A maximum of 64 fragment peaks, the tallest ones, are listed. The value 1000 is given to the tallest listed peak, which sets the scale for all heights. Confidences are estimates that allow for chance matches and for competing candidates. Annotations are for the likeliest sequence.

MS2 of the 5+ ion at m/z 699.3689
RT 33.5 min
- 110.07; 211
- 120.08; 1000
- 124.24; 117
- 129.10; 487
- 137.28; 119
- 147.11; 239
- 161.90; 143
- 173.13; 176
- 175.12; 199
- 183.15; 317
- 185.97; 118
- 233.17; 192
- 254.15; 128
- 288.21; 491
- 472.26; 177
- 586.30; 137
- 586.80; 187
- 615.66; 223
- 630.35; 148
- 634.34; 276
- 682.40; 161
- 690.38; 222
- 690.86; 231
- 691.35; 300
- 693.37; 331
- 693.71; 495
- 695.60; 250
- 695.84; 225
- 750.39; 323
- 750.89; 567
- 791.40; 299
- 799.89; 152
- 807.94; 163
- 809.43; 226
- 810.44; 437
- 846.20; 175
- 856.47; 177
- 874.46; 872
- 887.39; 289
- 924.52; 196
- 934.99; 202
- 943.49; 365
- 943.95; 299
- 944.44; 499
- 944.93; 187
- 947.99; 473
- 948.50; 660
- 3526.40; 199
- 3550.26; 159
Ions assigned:
y1 +R: 175.12
y2 +I: 288.21
y8: 943.49
y8(2+): 472.26
y10(2+) +NN: 586.30
y12(2+) +TI: 693.37
y13(2+) +N: 750.39
b11(2+): 690.38
b15(2+): 874.46
b16(2+) +F: 947.99
y11-17(2+): 634.34
y14-17(2+): 791.40
imm F: 120.08
y13(2+) isotope: 750.89
Plausible peptides:
  FKDKELDFSRIPAAEFVNTINNPAM[Oxidation]KPDIR - 0.90
Modified residues: oxidation on M25 | Elemental formula: C156H246N42O47S | Calculated monoisotopic mass: 3491.7871 Da | Mass error: +6.0 ppm | Intensity explained: 40% | Bond coverage: 9 of 29 | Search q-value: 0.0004 | Residues the ladder does not order: F1-I11, P12-E15, T19-I20, P23-D28

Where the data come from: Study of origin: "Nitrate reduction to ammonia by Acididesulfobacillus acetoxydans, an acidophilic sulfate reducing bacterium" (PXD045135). The material is from Acididesulfobacillus acetoxydans. Proteins were proteolysed with trypsin. Data were collected with HCD fragmentation on Orbitrap Exploris 480.